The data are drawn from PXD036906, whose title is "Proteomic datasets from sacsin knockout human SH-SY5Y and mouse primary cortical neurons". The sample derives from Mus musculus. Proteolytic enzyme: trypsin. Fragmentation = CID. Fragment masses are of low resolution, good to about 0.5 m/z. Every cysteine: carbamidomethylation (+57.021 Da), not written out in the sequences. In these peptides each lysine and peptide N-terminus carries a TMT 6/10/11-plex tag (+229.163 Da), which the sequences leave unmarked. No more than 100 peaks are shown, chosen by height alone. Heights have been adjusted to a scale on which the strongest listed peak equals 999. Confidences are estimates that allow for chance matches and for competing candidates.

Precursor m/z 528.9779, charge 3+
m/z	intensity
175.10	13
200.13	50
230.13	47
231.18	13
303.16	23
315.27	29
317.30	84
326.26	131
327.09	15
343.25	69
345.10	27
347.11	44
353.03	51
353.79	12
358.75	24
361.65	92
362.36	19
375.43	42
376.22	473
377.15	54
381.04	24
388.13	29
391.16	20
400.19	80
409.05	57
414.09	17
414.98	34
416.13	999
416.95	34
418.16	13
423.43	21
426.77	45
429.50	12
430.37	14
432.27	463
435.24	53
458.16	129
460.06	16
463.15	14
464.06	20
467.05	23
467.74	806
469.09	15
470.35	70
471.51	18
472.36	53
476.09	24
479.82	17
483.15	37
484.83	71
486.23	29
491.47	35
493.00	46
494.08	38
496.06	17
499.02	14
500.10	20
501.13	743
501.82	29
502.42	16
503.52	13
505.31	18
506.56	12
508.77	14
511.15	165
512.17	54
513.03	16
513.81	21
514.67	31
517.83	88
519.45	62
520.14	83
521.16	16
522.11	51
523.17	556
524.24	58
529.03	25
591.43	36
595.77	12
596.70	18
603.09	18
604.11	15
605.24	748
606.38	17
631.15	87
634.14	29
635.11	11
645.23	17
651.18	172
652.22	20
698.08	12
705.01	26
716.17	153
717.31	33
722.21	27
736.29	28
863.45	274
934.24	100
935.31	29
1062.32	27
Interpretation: FPELFAQFK
Est. probability: 99%
Could also be: none
Formula: C73[13C]8H119N13[15N]2O17; Monoisotopic mass: 1583.9117 Da; Share of listed intensity explained: 48%; Bonds covered: 5 of 8; From protein: Paired amphipathic helix protein Sin3b (Sin3b, Q62141); Organism: Mus musculus; Measured neutral mass: 1583.912 Da; Order not fixed by the main ion series: F1-L4
Peak identities:
467.74	b6++
605.24	b8++ or y8++
523.17	y2
376.22	y1
432.27	b5++
863.45	b5
651.18	y3
716.17	b4
326.26	y3++
934.24	b6
361.65	y4++
524.24	y2 M+1
435.24	y5++
717.31	b4 M+1
935.31	b6 M+1
1062.32	b7
722.21	y4
652.22	y3 M+1